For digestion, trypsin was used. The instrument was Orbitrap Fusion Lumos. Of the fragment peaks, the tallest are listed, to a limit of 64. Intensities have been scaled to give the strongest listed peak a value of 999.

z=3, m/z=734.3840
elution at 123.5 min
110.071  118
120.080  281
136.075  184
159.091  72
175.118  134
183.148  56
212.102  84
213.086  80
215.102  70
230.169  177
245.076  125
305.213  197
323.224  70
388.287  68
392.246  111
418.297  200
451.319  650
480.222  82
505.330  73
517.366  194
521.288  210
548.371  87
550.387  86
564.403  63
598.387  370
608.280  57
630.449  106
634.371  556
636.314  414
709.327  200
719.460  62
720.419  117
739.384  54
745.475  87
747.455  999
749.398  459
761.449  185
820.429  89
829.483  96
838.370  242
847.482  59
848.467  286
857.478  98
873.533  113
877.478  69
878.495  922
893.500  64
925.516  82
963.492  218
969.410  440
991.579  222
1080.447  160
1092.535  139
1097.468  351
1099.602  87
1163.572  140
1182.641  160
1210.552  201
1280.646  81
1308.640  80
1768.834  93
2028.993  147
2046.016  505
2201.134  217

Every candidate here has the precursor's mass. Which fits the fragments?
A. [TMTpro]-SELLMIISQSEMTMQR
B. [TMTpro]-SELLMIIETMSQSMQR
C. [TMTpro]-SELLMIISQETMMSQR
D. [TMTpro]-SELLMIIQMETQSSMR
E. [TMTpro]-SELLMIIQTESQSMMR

Best fit: D
How many b and y ions match? 9 for A, 9 for B, 9 for C, 14 for D and 10 for E.

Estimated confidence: very high, 99%
Ions assigned: 175.118 is y1 | 305.213 is whole tag | 392.246 is b1 | 480.222 is y4 | 521.288 is b2 | 608.280 is y5 | 634.371 is b3 | 709.327 is y6 | 719.460 is a4 | 747.455 is b4 | 838.370 is y7 | 878.495 is b5 | 969.410 is y8 | 991.579 is b6 | 1080.447 is y9-NH3 | 1097.468 is y9 | 1210.552 is y10 | 2201.134 is precursor
Probable co-eluting peptide: [TMTpro]-DTDIVDEAIYYFK[TMTpro]/3 at m/z 734.06, with 451.319 is y1 | 598.387 is y2 | 636.314 is b3 | 749.398 is b4 | 761.449 is y3 | 848.467 is b5 | 963.492 is b6 | 1092.535 is b7 | 1163.572 is b8